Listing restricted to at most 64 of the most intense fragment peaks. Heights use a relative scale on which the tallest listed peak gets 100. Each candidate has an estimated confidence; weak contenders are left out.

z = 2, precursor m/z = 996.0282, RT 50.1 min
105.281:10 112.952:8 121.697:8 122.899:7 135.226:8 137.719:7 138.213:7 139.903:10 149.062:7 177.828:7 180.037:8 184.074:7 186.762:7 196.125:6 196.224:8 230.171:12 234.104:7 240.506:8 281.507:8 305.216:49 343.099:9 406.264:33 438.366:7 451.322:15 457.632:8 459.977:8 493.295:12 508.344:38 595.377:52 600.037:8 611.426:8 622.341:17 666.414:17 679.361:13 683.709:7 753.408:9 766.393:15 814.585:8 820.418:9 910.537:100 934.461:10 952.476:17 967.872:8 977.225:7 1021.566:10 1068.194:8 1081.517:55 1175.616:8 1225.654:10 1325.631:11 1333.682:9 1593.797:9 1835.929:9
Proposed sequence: [+304.2071]-TSEGSWEPFASGK[+304.2071]
Match confidence: 99%
Modified residues: a TMTpro tag on the N-terminus and a TMTpro tag on K13; Calculated mass: 1990.0293 Da; Mass error: +6.3 ppm; Explained intensity: 62%; Cleavages seen: 11 of 12; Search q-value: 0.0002; Source protein: Transthyretin (Ttr, P07309); Position in protein: 56-68; Observed mass: 1990.042 Da; Order not shown by the fragments: P8-F9
Identified fragments:
305.216	cleaved tag
406.264	b1
451.322	y1
493.295	b2
508.344	y2
595.377	y3
622.341	b3
666.414	y4
679.361	b4
766.393	b5
910.537	y6
934.461	b6-H2O
952.476	b6
1021.566	y7-H2O
1081.517	b7
1225.654	y8
1325.631	b9

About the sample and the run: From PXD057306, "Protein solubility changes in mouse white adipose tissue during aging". Organism(s): Mus musculus. Conditions of this sample: run type: fraction series; material: white adipose tissue; fraction: basic pH reverse phase fraction 34. Enzyme: trypsin. Fragmentation: HCD; instrument: Q Exactive HF.